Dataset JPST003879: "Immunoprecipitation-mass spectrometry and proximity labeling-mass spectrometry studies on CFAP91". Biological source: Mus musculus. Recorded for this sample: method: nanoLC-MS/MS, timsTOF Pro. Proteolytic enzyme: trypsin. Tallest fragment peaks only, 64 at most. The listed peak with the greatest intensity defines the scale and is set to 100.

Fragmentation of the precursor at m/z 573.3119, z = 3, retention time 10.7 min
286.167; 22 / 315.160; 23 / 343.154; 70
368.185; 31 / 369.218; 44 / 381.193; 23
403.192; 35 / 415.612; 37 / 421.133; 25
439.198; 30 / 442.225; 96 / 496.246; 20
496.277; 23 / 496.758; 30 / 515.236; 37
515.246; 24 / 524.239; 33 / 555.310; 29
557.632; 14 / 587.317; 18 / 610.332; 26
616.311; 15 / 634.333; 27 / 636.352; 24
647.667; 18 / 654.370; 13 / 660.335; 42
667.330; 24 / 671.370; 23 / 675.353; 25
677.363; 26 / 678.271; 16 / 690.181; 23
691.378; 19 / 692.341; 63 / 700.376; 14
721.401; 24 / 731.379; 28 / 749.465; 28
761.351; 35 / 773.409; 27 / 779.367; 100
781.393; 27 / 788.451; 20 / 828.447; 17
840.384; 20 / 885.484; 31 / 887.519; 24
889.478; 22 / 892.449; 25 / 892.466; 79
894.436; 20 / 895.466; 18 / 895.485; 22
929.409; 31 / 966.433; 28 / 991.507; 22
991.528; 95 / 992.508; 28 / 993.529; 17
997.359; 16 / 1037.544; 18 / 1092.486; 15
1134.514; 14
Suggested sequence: TALVDNIVISH(+57.02)EPPR
Estimated confidence: 0.30
Competing matches: TALVDNIVISHE(+57.02)PPR (prob. 0.10); none of these (prob. 0.60)
Precursor neutral mass: 1716.914 Da
Peaks accounted for for the leading candidate: 369.218 [y3]; 381.193 [y6-H2O++]; 442.225 [internal-LVDN]; 496.277 [y8++]; 524.239 [internal-ISH(+57.02)E]; 667.330 [y11++]; 675.353 [b12++]; 692.341 [y5]; 761.351 [y6-H2O]; 773.409 [y13++]; 779.367 [y6]; 892.466 [y7]; 991.528 [y8]